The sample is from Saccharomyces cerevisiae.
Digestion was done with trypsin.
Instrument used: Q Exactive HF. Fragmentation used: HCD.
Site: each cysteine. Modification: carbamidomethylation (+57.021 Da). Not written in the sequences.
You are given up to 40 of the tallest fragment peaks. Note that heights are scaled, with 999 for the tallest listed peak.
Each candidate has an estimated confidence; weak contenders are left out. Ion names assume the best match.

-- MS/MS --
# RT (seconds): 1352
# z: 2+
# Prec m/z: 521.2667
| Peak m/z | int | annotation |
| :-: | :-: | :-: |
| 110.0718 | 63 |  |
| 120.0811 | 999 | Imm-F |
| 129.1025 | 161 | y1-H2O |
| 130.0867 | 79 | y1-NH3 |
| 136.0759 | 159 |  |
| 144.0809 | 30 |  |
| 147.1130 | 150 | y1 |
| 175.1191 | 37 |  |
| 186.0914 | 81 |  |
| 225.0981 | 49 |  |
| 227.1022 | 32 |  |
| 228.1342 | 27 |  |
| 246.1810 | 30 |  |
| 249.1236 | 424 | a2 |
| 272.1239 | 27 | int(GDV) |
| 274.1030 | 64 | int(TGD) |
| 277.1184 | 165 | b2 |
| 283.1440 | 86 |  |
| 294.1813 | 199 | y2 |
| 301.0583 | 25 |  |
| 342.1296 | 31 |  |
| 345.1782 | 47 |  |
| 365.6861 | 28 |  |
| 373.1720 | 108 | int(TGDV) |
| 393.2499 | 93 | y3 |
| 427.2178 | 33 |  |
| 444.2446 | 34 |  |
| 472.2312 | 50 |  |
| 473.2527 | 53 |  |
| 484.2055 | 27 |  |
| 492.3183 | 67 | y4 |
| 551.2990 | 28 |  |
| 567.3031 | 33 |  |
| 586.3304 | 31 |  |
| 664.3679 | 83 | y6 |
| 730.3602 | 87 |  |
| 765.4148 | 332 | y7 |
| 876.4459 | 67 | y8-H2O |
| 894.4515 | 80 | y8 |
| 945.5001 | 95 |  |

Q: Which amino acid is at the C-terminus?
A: K (lysine).

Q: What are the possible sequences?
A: {"FETGDVVFK": "99%"}

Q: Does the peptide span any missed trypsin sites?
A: None.

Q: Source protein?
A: Phenylalanine--tRNA ligase beta subunit (FRS1, P15624), residues 468 to 476.

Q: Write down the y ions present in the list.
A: y1, y2, y3, y4, y6, y7 and y8.

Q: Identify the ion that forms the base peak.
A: What appears at m/z 120.0811 is Imm-F, namely the immonium ion of phenylalanine.